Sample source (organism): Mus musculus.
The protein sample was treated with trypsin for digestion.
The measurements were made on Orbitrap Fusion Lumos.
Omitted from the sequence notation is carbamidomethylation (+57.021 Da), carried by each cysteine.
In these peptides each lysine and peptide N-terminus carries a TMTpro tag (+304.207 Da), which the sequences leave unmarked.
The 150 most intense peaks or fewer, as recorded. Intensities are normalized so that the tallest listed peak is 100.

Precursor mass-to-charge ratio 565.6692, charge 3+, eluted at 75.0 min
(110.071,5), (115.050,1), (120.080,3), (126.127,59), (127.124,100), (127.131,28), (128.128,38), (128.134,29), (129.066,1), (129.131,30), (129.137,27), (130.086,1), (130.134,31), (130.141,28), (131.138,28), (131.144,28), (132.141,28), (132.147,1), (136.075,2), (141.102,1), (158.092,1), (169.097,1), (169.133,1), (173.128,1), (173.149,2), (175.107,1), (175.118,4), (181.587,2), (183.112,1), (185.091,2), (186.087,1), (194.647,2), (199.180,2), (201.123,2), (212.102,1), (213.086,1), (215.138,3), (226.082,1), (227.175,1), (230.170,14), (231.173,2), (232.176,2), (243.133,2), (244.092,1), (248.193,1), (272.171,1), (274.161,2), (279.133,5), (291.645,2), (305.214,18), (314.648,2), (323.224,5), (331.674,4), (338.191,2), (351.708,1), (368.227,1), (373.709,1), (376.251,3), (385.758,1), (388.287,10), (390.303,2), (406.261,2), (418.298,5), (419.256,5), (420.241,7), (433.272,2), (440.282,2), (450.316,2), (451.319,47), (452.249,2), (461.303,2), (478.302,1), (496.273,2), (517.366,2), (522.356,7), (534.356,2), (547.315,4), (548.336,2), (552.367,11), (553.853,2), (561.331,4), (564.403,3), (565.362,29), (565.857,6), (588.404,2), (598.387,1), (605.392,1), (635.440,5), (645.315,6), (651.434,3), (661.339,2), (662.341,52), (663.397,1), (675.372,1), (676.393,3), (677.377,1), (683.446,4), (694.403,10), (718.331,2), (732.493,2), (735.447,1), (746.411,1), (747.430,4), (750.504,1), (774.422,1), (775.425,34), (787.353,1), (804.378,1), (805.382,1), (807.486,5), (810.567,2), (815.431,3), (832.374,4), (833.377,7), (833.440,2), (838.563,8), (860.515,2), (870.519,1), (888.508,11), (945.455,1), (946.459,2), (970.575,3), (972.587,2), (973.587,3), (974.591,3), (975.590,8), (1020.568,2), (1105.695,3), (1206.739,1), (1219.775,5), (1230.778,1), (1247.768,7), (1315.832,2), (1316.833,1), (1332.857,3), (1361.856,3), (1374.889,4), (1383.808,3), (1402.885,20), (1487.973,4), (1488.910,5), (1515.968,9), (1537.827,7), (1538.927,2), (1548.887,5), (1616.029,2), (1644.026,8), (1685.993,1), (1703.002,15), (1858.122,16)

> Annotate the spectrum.
451.319 [y1 +K], 694.403 [y3 +EN], 807.486 [y4 +L], 419.256 [b1 +N], 547.315 [b2 +Q], 662.341 [b3 +D], 775.425 [b4 +L], 888.508 [b5 +I], 548.336 [y2-NH3], 676.393 [y3-H2O], 677.377 [y3-NH3], 645.315 [b3-NH3], 747.430 [a4], 860.515 [a5], 305.214 [cleaved tag], 126.127 [reporter ion], 127.124 [reporter ion], 127.131 [reporter ion], 128.128 [reporter ion], 128.134 [reporter ion], 129.131 [reporter ion], 129.137 [reporter ion], 130.134 [reporter ion], 130.141 [reporter ion], 131.138 [reporter ion], 131.144 [reporter ion], 132.141 [reporter ion], 132.147 [reporter ion]

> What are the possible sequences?
#1 NQDLILENK [99%]

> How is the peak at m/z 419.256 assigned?
The signal at m/z 419.256 corresponds to b1, namely the first residue (N), charge 1+.

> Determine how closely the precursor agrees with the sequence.
Against the calculated m/z of 565.6693, the error is -0.1 ppm.

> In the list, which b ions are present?
b1, b2, b3, b4 and b5.